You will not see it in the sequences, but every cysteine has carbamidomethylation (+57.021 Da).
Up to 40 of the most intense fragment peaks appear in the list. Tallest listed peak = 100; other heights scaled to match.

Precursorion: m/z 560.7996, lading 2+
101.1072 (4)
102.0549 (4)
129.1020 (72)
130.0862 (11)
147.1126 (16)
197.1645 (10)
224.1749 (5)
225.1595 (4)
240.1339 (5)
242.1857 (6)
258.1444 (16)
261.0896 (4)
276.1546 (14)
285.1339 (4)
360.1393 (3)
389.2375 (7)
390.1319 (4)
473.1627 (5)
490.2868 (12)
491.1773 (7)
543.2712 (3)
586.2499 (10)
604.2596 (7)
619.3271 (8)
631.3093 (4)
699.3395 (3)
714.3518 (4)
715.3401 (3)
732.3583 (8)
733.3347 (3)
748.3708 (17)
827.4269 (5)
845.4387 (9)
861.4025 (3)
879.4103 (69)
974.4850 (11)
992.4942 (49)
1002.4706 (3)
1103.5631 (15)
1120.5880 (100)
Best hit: KIMETEELK (likely)
Fragment ions: 101.1072 (a1), 102.0549 (immonium E), 129.1020 (y1-H2O), 130.0862 (y1-NH3), 147.1126 (y1), 224.1749 (b2-H2O), 225.1595 (b2-NH3), 242.1857 (b2), 261.0896 (int ME), 360.1393 (int ETE), 389.2375 (y3), 491.1773 (int METE), 619.3271 (y5), 714.3518 (b6-H2O), 732.3583 (b6), 748.3708 (y6), 861.4025 (b7), 879.4103 (y7), 974.4850 (b8), 992.4942 (y8), 1120.5880 (precursor)

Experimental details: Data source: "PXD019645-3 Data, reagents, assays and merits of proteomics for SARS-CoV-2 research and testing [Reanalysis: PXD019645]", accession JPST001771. Sample details: material: cells. Protease: trypsin. Run on Orbitrap Fusion Lumos.